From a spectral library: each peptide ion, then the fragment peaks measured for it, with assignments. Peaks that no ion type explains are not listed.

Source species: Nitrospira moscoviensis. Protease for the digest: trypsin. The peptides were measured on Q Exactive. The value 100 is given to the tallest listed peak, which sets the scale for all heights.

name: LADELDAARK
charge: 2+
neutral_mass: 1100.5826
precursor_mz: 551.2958
mz: [84.045, 84.081, 86.097, 88.040, 102.055, 112.087, 129.101, 130.085, 147.112, 157.133, 185.127, 300.154, 316.112, 392.716, 401.722, 429.200, 445.285, 560.319, 673.393, 802.427, 917.456, 988.497]
I: [4.5, 19.5, 100.0, 4.5, 7.4, 9.0, 25.4, 11.5, 22.5, 41.0, 28.4, 21.8, 6.4, 6.5, 4.7, 6.1, 18.7, 24.6, 14.0, 15.4, 25.2, 10.2]
assignment: ["imm(E-H2O)", "imm(K-NH3)", "imm(L/I)", "imm(D)", "imm(E)", "imm(R-NH3)", "y1-H2O", "y1-NH3", "y1", "a2", "b2", "b3", "internal ADE", "y7-H2O^2", "y7^2", "b4", "y4", "y5", "y6", "y7", "y8", "y9"]
ID confidence: 99%

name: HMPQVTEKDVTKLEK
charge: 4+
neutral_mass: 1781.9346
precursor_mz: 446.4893
mz: [129.102, 130.086, 147.112, 241.111, 258.144, 269.105, 325.185, 389.238, 480.788, 494.215, 595.834, 618.379, 832.473]
I: [100.0, 25.5, 34.9, 17.9, 20.4, 99.8, 9.8, 15.6, 11.1, 34.7, 11.8, 10.9, 14.8]
assignment: ["y1-H2O", "y1-NH3", "y1", "a2", "y2-H2O", "b2", "internal PQV", "y3", "y8^2", "b4", "y10^2", "y5", "y7"]
ID confidence: 99%

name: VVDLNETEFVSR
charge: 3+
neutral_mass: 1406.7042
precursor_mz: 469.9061
mz: [102.055, 120.080, 171.148, 175.118, 199.144, 245.124, 262.150, 314.168, 361.219, 508.287, 637.328, 738.371]
I: [67.7, 96.4, 89.0, 100.0, 43.8, 31.9, 68.3, 24.9, 36.9, 95.7, 26.7, 32.3]
assignment: ["imm(E)", "imm(F)", "a2", "y1", "b2", "y2-NH3", "y2", "b3", "y3", "y4", "y5", "y6"]
ID confidence: 99%

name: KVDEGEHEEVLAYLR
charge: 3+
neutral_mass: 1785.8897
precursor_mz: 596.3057
mz: [136.076, 158.092, 175.119, 211.145, 217.082, 228.171, 245.077, 267.109, 271.177, 288.203, 302.099, 358.162, 389.671, 398.185, 434.240, 451.268, 453.175, 462.707, 518.716, 522.305, 527.227, 565.305, 635.389, 658.308, 713.851, 722.857, 734.457, 780.371, 795.364, 829.908, 863.501, 992.543, 1129.604]
I: [32.2, 13.2, 80.3, 10.6, 11.7, 11.0, 25.5, 22.9, 16.7, 17.5, 12.5, 11.8, 13.9, 28.3, 12.8, 28.2, 11.9, 23.6, 17.4, 74.6, 38.8, 34.7, 100.0, 30.4, 18.1, 15.4, 71.4, 25.9, 14.4, 16.1, 92.0, 77.8, 21.9]
assignment: ["imm(Y)", "y1-NH3", "y1", "b2-NH3", "internal DE-CO", "b2", "internal DE", "internal EH", "y2-NH3", "y2", "internal DEG", "internal EEV", "b7-NH3^2", "b7^2", "y3-NH3", "y3", "internal EGEH", "b8^2", "b9-NH3^2", "y4", "b9^2", "y9^2", "y5", "b6", "y12-H2O^2", "y12^2", "y6", "y13^2", "b7", "y14^2", "y7", "y8", "y9"]
ID confidence: 99%

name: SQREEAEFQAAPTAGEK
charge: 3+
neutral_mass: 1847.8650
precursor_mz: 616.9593
mz: [129.101, 130.086, 147.112, 216.096, 301.660, 333.176, 404.213, 456.209, 602.310, 630.284, 673.349, 701.321, 744.388, 802.368, 830.359, 855.411, 949.436, 977.425]
I: [33.3, 16.4, 27.8, 11.0, 9.9, 20.1, 22.3, 15.2, 94.5, 25.2, 40.4, 31.4, 49.5, 19.8, 100.0, 19.5, 11.7, 21.8]
assignment: ["y1-H2O", "y1-NH3", "y1", "b2", "y6^2", "y3", "y4", "internal PTAGE", "y6", "b5", "y7", "b6", "y8", "a7", "b7", "y9-NH3", "a8", "b8"]
ID confidence: 99%

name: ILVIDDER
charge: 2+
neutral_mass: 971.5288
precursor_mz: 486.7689
mz: [72.081, 84.045, 86.097, 102.055, 175.118, 185.164, 199.180, 213.159, 227.174, 304.161, 419.185, 534.213, 647.290, 746.362, 859.445]
I: [8.8, 7.1, 100.0, 3.8, 16.9, 5.7, 19.0, 2.4, 15.2, 15.3, 3.1, 4.8, 6.2, 14.5, 3.5]
assignment: ["imm(V)", "imm(E-H2O)", "imm(L/I)", "imm(E)", "y1", "internal LV-CO", "a2", "internal LV", "b2", "y2", "y3", "y4", "y5", "y6", "y7"]
ID confidence: 99%